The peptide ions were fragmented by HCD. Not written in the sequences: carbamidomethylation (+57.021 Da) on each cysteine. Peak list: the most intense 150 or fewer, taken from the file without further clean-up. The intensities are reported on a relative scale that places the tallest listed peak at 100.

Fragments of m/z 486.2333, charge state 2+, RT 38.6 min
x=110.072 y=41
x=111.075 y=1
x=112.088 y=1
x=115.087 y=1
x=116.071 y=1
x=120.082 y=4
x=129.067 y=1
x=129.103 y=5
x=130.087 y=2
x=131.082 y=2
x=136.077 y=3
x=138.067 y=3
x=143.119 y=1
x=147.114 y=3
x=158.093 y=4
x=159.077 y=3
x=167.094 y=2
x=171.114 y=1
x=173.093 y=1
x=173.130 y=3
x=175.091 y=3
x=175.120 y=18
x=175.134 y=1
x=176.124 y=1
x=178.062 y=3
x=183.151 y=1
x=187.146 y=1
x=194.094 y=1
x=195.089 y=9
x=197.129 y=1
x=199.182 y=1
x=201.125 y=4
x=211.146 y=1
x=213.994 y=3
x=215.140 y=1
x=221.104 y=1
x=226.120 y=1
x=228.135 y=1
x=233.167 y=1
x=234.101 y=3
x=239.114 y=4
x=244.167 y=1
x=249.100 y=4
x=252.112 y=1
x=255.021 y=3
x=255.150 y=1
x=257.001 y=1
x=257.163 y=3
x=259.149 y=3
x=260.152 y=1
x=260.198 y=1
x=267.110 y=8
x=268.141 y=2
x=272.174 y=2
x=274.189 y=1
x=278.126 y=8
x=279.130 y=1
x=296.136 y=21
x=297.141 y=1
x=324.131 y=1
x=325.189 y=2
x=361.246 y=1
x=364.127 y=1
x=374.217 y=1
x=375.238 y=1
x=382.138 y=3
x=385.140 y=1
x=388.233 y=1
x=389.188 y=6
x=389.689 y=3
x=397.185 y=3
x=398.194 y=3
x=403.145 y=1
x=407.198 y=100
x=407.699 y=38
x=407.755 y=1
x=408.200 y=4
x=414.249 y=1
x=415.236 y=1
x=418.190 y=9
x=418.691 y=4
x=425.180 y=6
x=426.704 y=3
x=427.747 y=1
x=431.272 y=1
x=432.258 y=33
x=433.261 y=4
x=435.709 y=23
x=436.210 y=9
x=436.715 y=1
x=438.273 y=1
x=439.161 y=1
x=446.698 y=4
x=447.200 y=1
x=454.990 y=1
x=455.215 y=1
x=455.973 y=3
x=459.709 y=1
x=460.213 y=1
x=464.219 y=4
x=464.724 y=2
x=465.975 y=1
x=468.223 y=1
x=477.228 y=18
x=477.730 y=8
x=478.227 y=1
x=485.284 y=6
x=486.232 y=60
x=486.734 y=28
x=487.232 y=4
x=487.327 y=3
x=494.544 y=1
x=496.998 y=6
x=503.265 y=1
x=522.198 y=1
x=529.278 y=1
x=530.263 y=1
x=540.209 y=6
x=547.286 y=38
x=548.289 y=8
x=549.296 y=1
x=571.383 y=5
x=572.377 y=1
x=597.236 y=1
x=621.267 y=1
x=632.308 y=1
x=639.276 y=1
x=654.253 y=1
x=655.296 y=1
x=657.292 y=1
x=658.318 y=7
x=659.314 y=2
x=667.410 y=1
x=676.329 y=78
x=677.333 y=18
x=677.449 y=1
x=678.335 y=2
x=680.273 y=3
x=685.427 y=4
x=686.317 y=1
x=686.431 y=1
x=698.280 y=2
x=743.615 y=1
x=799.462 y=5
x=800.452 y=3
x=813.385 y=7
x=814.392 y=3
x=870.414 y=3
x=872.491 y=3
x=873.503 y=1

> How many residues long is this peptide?
9 residues in total.

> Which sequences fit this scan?
TGHEDGTVR
Certainty: very strong, 99%

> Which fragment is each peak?
407.20 -> y7^2; 676.33 -> y6; 486.23 -> precursor^2; 110.07 -> H immonium; 407.70 -> y7^2 isotope; 547.29 -> y5; 432.26 -> y4; 486.73 -> precursor^2 isotope; 435.71 -> y8^2; 296.14 -> b3; 175.12 -> y1; 677.33 -> y6 isotope; 477.23 -> precursor-18^2; 436.21 -> y8^2 isotope; 195.09 -> GH internal; 267.11 -> HE internal; 477.73 -> precursor-18^2 isotope; 278.13 -> b3-18; 548.29 -> y5 isotope; 658.32 -> y6-18; 813.39 -> y7; 425.18 -> b4; 540.21 -> b5; 158.09 -> y1-17; 433.26 -> y4 isotope; 239.11 -> HE-28 internal; 487.23 -> precursor^2 2nd isotope; 201.13 -> TV internal; 249.10 -> HE-18 internal; 408.20 -> y7^2 2nd isotope; 398.19 -> y7-18^2; 159.08 -> b2; 870.41 -> y8; 680.27 -> b7-18; 814.39 -> y7 isotope; 173.13 -> TV-28 internal; 397.19 -> a4; 426.70 -> y8-18^2; 382.14 -> HED internal; 257.16 -> y2-17; 678.34 -> y6 2nd isotope; 167.09 -> GH-28 internal; 131.08 -> a2; 268.14 -> a3; 698.28 -> b7; 375.24 -> y3; 324.13 -> GHE internal; 274.19 -> y2; 111.08 -> H immonium isotope; 297.14 -> b3 isotope; 529.28 -> y5-18; 530.26 -> y5-17; 414.25 -> y4-18; 403.15 -> EDGT internal; 176.12 -> y1 isotope; 279.13 -> b3-18 isotope; 112.09 -> R-17 immonium; 522.20 -> b5-18; 478.23 -> precursor-18^2 2nd isotope; 415.24 -> y4-17; 436.72 -> y8^2 2nd isotope; 549.30 -> y5 2nd isotope; 439.16 -> GHED internal; 364.13 -> HED-18 internal

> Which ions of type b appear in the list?
b2, b3, b4, b5 and b7.

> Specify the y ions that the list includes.
y1, y2, y3, y4, y5, y6, y7 and y8.